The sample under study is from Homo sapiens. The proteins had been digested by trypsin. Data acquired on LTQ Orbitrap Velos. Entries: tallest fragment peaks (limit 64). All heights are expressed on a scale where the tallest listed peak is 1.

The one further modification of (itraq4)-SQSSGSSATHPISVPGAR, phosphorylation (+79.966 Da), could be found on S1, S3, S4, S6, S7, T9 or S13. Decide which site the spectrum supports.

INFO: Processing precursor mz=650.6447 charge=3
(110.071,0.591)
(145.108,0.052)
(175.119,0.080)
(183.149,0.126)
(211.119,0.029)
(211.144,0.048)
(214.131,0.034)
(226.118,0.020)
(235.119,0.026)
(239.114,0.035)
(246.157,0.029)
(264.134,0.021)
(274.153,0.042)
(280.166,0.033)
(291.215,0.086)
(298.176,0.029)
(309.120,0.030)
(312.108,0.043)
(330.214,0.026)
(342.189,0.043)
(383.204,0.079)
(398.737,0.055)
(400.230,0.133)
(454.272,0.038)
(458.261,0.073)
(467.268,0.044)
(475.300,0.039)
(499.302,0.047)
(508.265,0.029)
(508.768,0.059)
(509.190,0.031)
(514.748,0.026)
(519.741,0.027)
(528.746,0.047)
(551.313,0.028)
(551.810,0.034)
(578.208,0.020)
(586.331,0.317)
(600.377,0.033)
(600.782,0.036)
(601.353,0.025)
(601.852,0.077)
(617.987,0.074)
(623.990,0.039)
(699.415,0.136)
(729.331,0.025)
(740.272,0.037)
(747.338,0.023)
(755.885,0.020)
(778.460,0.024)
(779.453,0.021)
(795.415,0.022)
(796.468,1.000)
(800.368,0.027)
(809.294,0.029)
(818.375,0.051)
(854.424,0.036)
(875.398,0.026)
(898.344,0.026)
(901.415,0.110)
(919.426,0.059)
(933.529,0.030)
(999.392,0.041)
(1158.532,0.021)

S1 is the site: (itraq4)-S(ph)QSSGSSATHPISVPGAR. Looking at b1 at 312.108 and y16++ at 755.885, the match is with S1, not with S3. Looking at b1 at 312.108 and y16++ at 755.885, the match is with S1, not with S4. A modification at S1 accounts for b1 at 312.108 and y16++ at 755.885, whereas one at S6 does not.

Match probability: 0.98
Labelled peaks:
110.071: imm(H)
145.108: whole tag
175.119: y1
183.149: internal-PI-CO
211.119: internal-TH-CO
211.144: internal-PI
226.118: internal-PGA
235.119: internal-HP
239.114: internal-TH
246.157: y2
280.166: internal-PIS-H2O
298.176: internal-PIS
312.108: b1
342.189: b2-H3PO4
383.204: y4-NH3
398.737: y8++
400.230: y4
458.261: y9-H2O++
467.268: y9++
499.302: y5
509.190: b3-H2O
528.746: b10-H3PO4++
586.331: y6
617.987: precursor-H3PO4+++
699.415: y7
740.272: b6-H2O
747.338: b7-H3PO4
755.885: y16++
778.460: y8-H2O
796.468: y8
818.375: b8-H3PO4
898.344: b8-H2O
919.426: b9-H3PO4
933.529: y9
999.392: b9-H2O